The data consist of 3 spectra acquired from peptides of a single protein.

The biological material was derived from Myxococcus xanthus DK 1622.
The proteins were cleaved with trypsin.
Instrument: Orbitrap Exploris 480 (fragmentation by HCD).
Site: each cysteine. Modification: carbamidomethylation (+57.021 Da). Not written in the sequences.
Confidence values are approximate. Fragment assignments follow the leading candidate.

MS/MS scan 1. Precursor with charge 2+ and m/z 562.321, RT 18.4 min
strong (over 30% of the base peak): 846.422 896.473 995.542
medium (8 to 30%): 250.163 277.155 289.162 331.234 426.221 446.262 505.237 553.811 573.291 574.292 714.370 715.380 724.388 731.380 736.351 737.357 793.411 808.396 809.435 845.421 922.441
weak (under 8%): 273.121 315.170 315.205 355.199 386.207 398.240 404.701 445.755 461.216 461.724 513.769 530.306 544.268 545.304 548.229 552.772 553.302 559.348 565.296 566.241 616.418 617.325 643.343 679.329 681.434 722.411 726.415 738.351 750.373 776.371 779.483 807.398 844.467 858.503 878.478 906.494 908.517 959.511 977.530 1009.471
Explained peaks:
* 331.234 = y3
* 446.262 = y4
* 559.348 = y5
* 722.411 = y6
* 809.435 = y7
* 896.473 = y8
* 995.542 = y9
* 315.205 = b3
* 565.296 = b5
* 793.411 = b7
* 906.494 = b8
* 977.530 = b9
* 553.811 = precursor-NH3++
* 277.155 = internal YI
Plausible peptides:
1) KVSSYIDLAK - 0.99
Probable co-eluting peptide: IVKQEQILNSNIAGR, charge 3, m/z 561.66; its peaks: y5 530.306, b6 726.415, y7 731.380, y8 844.467

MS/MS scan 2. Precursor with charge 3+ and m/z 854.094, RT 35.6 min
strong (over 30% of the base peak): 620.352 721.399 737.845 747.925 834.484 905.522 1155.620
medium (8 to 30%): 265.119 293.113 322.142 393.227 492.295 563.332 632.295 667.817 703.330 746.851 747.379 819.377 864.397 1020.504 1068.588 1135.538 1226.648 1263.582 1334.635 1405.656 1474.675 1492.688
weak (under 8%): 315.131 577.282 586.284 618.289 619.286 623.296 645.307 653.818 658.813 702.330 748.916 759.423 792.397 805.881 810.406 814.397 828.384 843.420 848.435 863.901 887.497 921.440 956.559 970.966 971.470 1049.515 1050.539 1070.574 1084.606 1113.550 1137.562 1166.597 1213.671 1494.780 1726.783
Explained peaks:
* 393.227 = y3
* 492.295 = y4
* 563.332 = y5
* 620.352 = y6
* 721.399 = y7
* 834.484 = y8
* 905.522 = y9
* 1068.588 = y10
* 1155.620 = y11
* 1226.648 = y12
* 293.113 = b2
* 792.397 = b6
* 921.440 = b7
* 1020.504 = b8
* 1135.538 = b9
* 1263.582 = b10
* 632.295 = b10++
* 1334.635 = b11
* 667.817 = b11++
* 1405.656 = b12
* 703.330 = b12++
* 1492.688 = b13
* 746.851 = b13++
* 828.384 = b14++
* 1726.783 = b15
* 863.901 = b15++
* 970.966 = b17++
* 623.296 = b10-H2O++
* 658.813 = b11-H2O++
* 1474.675 = b13-H2O
* 737.845 = b13-H2O++
* 819.377 = b14-H2O++
* 265.119 = a2
* 315.131 = internal DQA
* 322.142 = internal ASY
* 864.397 = b15++ 13C
* 971.470 = b17++ 13C
Plausible peptides:
1) YEETLREVDQAASYALTGAVFAR - 0.99

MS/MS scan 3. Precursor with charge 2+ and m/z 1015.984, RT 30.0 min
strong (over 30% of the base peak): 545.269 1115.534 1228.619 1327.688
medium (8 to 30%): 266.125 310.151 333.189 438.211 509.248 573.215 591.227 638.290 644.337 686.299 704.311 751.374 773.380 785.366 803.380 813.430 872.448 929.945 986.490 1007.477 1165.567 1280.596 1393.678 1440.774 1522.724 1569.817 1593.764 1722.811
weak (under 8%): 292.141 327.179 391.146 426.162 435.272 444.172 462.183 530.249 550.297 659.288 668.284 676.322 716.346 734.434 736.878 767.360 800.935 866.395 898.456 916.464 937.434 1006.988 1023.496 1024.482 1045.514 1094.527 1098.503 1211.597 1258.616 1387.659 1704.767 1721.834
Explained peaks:
* 435.272 = y3
* 550.297 = y4
* 1023.496 = y8
* 1094.527 = y9
* 1165.567 = y10
* 1280.596 = y11
* 1393.678 = y12
* 1522.724 = y13
* 1593.764 = y14
* 1721.834 = y15
* 929.945 = y16++
* 310.151 = b3
* 438.211 = b4
* 509.248 = b5
* 638.290 = b6
* 751.374 = b7
* 866.395 = b8
* 937.434 = b9
* 292.141 = b3-H2O
* 1006.988 = precursor-H2O++
* 1007.477 = precursor-NH3++
Plausible peptides:
1) TAHQAEIDAACEAIDFIR - 0.99

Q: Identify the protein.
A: L-glutamate gamma-semialdehyde dehydrogenase (pruA, Q1CZZ5).

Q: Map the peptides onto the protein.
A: TAHQAEIDAACEAIDFIR (133-150), KVSSYIDLAK (379-388), YEETLREVDQAASYALTGAVFAR (443-465).

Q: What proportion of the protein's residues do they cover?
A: 51 out of 551 residues (9%).